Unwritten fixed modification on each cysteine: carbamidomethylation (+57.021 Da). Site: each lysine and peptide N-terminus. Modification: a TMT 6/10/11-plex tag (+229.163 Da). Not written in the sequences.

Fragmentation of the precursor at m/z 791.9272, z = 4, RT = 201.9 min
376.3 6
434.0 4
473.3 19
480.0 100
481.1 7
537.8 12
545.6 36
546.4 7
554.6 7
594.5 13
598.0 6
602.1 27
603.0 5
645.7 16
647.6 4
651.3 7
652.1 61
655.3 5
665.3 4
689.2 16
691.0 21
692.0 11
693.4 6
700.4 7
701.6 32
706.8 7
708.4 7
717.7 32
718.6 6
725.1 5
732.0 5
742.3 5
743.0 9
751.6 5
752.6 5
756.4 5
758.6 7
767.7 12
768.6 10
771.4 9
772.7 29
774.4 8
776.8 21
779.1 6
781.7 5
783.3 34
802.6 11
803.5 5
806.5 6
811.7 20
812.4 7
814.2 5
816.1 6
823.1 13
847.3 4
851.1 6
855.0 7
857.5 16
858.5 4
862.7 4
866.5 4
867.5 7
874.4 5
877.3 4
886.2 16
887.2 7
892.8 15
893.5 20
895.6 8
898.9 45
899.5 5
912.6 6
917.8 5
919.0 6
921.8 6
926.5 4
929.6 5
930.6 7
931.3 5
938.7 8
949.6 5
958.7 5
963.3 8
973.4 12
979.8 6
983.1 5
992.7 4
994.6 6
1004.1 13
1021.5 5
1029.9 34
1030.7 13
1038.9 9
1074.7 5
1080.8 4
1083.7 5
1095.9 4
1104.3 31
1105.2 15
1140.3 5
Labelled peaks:
y1 +K	376.3
y4 +PQK	958.7
y4(2+)	480.0
y5(2+) +M	545.6
y6(2+) +L	602.1
y8(2+) +SS	689.2
y9(2+) +G	717.7
y11(2+) +ST	811.7
y15(2+)	1029.9
b6	994.6
b11(2+)	772.7
b15(2+)	938.7
b17(2+) +SL	1038.9
b18(2+) +M	1104.3
y11-18(2+)	802.6
b13-18(2+)	857.5
b14-18(2+)	886.2
Possible peptides:
1. EFNFVQLSDAYSTGSSLMPQKK, probability 99%
Monoisotopic mass: 3163.6832 Da; Intensity explained: 34%; Backbone bonds with an ion: 10 of 21; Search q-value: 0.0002; Source protein: Argininosuccinate lyase (Asl, P20673); Species: Rattus norvegicus; Precursor neutral mass: 3163.680 Da

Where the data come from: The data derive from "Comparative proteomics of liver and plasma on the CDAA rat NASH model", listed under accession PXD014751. Origin (species): Rattus norvegicus. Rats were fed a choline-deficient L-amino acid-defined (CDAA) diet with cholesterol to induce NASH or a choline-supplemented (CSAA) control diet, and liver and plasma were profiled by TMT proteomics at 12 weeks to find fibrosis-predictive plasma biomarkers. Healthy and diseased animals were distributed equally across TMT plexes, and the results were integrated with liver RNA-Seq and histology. enzyme=trypsin. Spectra were recorded on Orbitrap Fusion Lumos using CID fragmentation. Fragment tolerance: 0.5 m/z.